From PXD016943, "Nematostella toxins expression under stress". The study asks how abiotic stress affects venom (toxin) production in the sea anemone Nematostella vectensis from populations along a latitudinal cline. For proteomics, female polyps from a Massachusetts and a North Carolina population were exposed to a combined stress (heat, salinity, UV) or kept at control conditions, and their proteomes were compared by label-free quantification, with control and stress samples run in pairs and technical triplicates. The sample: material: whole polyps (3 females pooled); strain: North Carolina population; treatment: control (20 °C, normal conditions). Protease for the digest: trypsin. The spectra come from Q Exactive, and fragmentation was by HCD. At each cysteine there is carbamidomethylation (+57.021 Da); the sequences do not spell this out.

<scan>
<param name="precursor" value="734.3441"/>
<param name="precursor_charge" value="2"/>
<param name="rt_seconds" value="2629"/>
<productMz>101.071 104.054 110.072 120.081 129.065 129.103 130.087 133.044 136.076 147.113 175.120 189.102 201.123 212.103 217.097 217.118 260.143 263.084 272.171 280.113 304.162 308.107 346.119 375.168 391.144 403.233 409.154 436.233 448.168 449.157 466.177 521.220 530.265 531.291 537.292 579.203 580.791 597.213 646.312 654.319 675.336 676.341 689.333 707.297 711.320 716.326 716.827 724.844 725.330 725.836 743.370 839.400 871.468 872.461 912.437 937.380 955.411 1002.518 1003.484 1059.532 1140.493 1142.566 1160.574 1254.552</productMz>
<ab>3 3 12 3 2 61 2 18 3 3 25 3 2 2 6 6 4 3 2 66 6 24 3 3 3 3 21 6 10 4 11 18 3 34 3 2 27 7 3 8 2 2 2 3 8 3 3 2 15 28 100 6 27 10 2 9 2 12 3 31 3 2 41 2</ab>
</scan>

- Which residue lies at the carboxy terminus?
  Arginine, R.

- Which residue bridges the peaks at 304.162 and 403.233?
  With a residue mass of 99.068, valine (V) matches the gap of 99.071.

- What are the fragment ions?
  175.120 y1 +R, 304.162 y2 +E, 403.233 y3 +V, 531.291 y4 +Q, 646.312 y5 +D, 743.370 y6 +P, 871.468 y7 +K, 436.233 y7 2+, 1002.518 y8 +M, 1059.532 y9 +G, 530.265 y9 2+, 1160.574 y10 +T, 580.791 y10 2+, 654.319 y11 2+ +F, 308.107 b2 +CF, 409.154 b3 +T, 466.177 b4 +G, 597.213 b5 +M, 937.380 b8 +KPD, 1142.566 y10-H2O, 391.144 b3-H2O, 448.168 b4-H2O, 579.203 b5-H2O, 707.297 b6-H2O, 133.044 a1, 280.113 a2, 725.330 prec-H2O 2+, 725.836 prec-NH3 2+, 260.143 MK internal, 101.071 imm. Q, 104.054 imm. M, 120.081 imm. F

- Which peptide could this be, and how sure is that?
  CFTGMKPDQVER
Match confidence: 0.99
Alternative assignments: nothing close

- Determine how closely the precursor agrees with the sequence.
  Calc. m/z 734.3396, error +6.1 ppm.

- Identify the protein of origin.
  Aspartate aminotransferase (NEMVEDRAFT_v1g86861, A7RMR5), residues 357 to 368.

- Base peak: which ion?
  Peak m/z 743.370 -> y6: the last 6 residues (PDQVER), charge 1+.

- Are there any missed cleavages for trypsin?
  No missed sites.